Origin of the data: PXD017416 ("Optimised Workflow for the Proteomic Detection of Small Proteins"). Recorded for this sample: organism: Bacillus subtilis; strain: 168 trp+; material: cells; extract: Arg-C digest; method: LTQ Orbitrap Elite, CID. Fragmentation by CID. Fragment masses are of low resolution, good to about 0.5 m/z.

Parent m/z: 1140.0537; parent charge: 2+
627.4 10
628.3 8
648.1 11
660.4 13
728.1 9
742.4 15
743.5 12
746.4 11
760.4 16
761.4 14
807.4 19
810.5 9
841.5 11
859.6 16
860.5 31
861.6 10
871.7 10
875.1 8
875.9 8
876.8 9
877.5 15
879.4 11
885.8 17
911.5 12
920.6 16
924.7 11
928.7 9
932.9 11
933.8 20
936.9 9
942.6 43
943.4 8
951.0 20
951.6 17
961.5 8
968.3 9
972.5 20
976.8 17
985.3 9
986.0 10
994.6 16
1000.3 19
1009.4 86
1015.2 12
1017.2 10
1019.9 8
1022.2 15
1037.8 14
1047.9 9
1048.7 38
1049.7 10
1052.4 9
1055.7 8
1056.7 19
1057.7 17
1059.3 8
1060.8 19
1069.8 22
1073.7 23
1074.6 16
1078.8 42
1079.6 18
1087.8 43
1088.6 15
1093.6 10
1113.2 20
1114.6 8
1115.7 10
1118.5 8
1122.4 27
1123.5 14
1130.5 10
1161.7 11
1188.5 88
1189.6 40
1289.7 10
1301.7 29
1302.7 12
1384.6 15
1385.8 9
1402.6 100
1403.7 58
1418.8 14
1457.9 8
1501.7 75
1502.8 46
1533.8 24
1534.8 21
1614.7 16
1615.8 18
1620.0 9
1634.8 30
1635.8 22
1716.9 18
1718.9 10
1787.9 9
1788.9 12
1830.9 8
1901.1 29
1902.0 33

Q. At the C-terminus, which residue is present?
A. Serine, written S.

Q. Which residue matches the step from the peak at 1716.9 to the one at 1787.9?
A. The distance between the peaks is 71.0, which fits the residue mass of alanine (A), 71.0.

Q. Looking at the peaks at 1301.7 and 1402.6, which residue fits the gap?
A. The match is threonine (T): gap 100.9, residue mass 101.0.

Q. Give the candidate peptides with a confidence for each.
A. STFNNTIVTITDTHGNAISWS
ID confidence: secure, 99%

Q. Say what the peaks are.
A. b7-H2O at 760.4; b8-NH3 at 860.5; b8-NH3 isotope at 861.6; b8 at 877.5; b9-NH3 at 961.5; y9 at 972.5; b10-H2O at 1073.7; y11 at 1188.5; y11 isotope at 1189.6; b12-H2O at 1289.7; y12 at 1301.7; y12 isotope at 1302.7; y13 at 1402.6; y13 isotope at 1403.7; y14 at 1501.7; y14 isotope at 1502.8; y15 at 1614.7; y15 isotope at 1615.8; b16 at 1716.9; b17 at 1787.9; b17 isotope at 1788.9; b18 at 1901.1; b18 isotope at 1902.0

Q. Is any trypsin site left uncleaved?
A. No site was missed.